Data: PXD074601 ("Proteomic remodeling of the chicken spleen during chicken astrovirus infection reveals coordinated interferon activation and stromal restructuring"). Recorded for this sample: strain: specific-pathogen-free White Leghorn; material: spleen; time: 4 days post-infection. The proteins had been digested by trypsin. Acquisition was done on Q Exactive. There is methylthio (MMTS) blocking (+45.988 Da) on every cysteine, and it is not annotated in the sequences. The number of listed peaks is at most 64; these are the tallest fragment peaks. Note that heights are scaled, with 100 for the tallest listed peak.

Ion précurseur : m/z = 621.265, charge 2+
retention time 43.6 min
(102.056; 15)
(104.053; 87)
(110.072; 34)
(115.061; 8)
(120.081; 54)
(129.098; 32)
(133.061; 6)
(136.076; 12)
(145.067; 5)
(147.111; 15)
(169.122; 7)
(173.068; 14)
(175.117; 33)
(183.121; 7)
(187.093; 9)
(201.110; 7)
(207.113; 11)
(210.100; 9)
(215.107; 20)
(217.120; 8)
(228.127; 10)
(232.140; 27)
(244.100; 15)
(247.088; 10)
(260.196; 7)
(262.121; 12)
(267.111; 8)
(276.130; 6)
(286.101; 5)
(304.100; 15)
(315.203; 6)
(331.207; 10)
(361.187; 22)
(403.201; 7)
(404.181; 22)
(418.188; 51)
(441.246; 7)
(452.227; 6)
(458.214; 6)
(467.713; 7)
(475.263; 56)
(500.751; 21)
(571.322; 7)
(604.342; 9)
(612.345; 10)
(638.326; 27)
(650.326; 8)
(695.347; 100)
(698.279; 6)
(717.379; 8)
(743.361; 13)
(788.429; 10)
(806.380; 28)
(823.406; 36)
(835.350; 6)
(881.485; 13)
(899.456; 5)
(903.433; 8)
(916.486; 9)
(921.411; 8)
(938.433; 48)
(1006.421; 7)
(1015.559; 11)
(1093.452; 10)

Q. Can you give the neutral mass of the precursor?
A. First m/z − 1.00728, then × 2: 1240.515 Da.

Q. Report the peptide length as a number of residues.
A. Number of residues: 12.

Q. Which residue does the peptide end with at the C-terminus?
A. Arginine, R.

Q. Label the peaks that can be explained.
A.
175.117 y1
232.140 y2
331.207 y3
475.263 y5
638.326 y6
695.347 y7
823.406 y8
938.433 y9
304.100 b3
806.380 y8-17
403.201 y8-18(2+)
921.411 y9-17
104.053 imm(M)
136.076 imm(Y)

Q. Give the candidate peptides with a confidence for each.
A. DGMDQGYGSVGR - confident

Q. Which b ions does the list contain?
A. b3.